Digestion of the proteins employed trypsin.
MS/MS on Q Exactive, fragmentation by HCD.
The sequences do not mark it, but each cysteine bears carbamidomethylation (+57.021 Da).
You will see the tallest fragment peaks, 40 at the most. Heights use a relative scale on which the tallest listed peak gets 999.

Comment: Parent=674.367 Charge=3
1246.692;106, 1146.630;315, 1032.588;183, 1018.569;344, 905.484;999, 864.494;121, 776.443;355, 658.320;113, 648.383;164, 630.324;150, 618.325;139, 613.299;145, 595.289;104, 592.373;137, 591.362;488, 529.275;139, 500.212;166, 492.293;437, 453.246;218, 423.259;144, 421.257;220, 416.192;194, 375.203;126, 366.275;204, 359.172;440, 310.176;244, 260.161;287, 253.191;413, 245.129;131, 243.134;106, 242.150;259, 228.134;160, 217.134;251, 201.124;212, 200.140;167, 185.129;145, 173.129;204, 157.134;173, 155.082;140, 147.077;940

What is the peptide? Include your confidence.
AIVHAVGQELQVTGPFNLQ
Match confidence: very strong

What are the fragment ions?
| m/z | ion |
|---|---|
| 147.077 | y1 |
| 155.082 | int(GP) |
| 157.134 | a2 |
| 173.129 | int(VT-CO) |
| 185.129 | b2 |
| 200.140 | int(QV-CO) |
| 201.124 | int(VT) |
| 217.134 | int(PF-CO) |
| 228.134 | int(QV) |
| 242.150 | y2-H2O |
| 243.134 | y2-NH3 |
| 245.129 | int(PF) |
| 260.161 | y2 |
| 359.172 | int(PFN) |
| 375.203 | int(FNL) |
| 416.192 | int(GPFN) |
| 421.257 | b4 |
| 453.246 | b9++ |
| 492.293 | b5 |
| 591.362 | b6 |
| 618.325 | y5 |
| 648.383 | b7 |
| 658.320 | y6-NH3 |
| 776.443 | b8 |
| 905.484 | b9 |
| 1018.569 | b10 |
| 1146.630 | b11 |

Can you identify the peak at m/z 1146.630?
m/z 1146.630 represents b11, namely the first 11 residues (AIVHAVGQELQ), charge 1+.

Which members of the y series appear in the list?
y1, y2 and y5.

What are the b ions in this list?
b2, b4, b5, b6, b7, b8, b9, b10 and b11.

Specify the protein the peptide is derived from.
Multifunctional protein CAD (CAD, P27708), residues 1184 to 1202.